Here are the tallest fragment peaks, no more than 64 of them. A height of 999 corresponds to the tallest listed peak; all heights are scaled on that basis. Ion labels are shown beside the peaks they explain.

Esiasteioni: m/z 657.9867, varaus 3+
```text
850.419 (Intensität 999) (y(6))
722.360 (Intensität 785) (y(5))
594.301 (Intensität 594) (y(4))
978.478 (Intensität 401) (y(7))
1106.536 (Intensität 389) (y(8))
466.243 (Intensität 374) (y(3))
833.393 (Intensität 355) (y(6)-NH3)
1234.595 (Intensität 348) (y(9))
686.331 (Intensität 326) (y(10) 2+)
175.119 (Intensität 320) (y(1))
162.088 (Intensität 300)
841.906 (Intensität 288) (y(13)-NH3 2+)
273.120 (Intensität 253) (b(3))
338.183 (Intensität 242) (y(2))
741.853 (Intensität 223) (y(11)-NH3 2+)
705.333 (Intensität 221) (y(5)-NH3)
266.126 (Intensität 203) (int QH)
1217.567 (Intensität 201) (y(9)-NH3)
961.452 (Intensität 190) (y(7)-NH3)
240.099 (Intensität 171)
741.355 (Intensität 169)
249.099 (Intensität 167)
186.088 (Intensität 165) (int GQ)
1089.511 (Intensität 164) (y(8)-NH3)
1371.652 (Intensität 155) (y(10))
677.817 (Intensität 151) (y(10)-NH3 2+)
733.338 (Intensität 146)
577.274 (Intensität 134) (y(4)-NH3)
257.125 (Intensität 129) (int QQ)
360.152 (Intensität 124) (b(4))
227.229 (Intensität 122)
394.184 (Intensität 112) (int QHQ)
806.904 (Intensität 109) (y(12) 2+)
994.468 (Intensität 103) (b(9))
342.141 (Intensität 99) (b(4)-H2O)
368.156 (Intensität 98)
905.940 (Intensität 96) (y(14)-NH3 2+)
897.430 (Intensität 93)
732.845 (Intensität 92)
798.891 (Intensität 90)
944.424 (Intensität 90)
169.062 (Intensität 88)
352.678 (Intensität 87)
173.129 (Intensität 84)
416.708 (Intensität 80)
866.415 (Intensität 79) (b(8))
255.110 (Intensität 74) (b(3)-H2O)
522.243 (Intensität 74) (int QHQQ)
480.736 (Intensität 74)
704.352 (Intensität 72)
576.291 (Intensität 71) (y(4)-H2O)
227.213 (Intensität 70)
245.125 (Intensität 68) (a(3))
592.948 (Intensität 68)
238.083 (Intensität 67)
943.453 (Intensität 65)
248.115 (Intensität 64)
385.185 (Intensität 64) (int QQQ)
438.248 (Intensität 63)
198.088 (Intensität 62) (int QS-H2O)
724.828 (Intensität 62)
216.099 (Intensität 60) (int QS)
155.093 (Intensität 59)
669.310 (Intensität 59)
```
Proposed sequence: SGQSLQHQQQQQQQYR
Confidence: 0.99
Elemental formula: C80H126N30O29 | Bonds covered: 12 of 15 | Protein match: Eukaryotic translation initiation factor 4 gamma 1-like isoform X1 (eif4g1b, A0AC58HE06) | Measured neutral mass: 1970.938 Da

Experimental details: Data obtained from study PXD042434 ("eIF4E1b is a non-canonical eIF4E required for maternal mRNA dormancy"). The biological source of the sample is Danio rerio. Enzyme used for proteolysis: trypsin. Fragmentation was done with HCD.